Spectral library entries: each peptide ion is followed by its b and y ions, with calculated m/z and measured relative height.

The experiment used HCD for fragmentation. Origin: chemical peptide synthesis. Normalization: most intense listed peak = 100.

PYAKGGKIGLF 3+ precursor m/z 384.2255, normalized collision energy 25
[166.086, 100] = y1,
[230.631, 4] = b4^2,
[259.142, 2] = b5^2,
[261.123, 17] = b2,
[279.170, 4] = y2,
[332.160, 11] = b3,
[351.700, 4] = b7^2,
[408.242, 6] = b8^2,
[410.258, 14] = y8^2,
[436.753, 11] = b9^2,
[445.777, 21] = y9^2,
[449.276, 1] = y4,
[460.255, 3] = b4,
[493.295, 38] = b10^2,
[527.308, 66] = y10^2,
[577.371, 2] = y5,
[634.392, 5] = y6,
[691.414, 23] = y7,
[702.393, 5] = b7,
[815.477, 3] = b8,
[819.509, 6] = y8,
[872.499, 4] = b9,
[890.546, 4] = y9

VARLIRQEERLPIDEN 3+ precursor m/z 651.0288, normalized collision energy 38
[133.061, 100] = y1,
[171.113, 21] = b2,
[327.214, 26] = b3,
[355.245, 53] = b6^2,
[377.130, 5] = y3,
[419.275, 5] = b7^2,
[440.298, 11] = b4,
[483.796, 47] = b8^2,
[548.317, 32] = b9^2,
[553.382, 16] = b5,
[587.267, 21] = y5,
[626.368, 32] = b10^2,
[756.394, 5] = y12^2,
[812.936, 21] = y13^2,
[845.492, 21] = b14^2,
[856.452, 16] = y7,
[926.505, 5] = y15^2,
[985.495, 21] = y8

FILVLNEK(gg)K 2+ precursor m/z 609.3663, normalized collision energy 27
[147.113, 4] = y1,
[261.160, 67] = b2,
[373.214, 3] = y5^2,
[374.244, 41] = b3,
[389.251, 8] = y2,
[422.748, 2] = y6^2,
[473.312, 16] = b4,
[479.290, 21] = y7^2,
[518.293, 6] = y3,
[535.832, 6] = y8^2,
[586.396, 4] = b5,
[632.336, 36] = y4,
[745.420, 78] = y5,
[829.482, 2] = b7,
[844.489, 57] = y6,
[957.573, 100] = y7,
[1070.657, 3] = y8,
[1071.620, 2] = b8